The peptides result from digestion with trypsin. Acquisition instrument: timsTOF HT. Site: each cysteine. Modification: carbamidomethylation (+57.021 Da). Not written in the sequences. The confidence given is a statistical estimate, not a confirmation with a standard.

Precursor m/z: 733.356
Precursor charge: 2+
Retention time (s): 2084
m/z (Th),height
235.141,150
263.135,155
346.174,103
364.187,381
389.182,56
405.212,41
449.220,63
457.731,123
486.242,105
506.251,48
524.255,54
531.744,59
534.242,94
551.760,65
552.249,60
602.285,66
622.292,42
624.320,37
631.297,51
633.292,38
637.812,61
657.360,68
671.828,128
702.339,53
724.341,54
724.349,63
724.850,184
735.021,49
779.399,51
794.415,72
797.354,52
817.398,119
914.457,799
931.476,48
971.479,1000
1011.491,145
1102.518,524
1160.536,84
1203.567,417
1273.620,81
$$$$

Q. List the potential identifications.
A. VYTMGPPREELSS
Chance of being right: 99%

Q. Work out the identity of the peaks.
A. 235.141 [a2] | 263.135 [b2] | 346.174 [b3-H2O] | 364.187 [b3] | 449.220 [y8-NH3++] | 457.731 [y8++] | 486.242 [y9++] | 524.255 [a5] | 534.242 [b5-H2O] | 551.760 [y10++] | 552.249 [b5] | 602.285 [y11++] | 631.297 [b6-H2O] | 671.828 [b12-H2O++] | 702.339 [y6-H2O] | 724.349 [parent-H2O++] | 724.850 [parent-NH3++] | 817.398 [y7] | 914.457 [y8] | 971.479 [y9] | 1102.518 [y10] | 1160.536 [b10] | 1203.567 [y11] | 1273.620 [b11]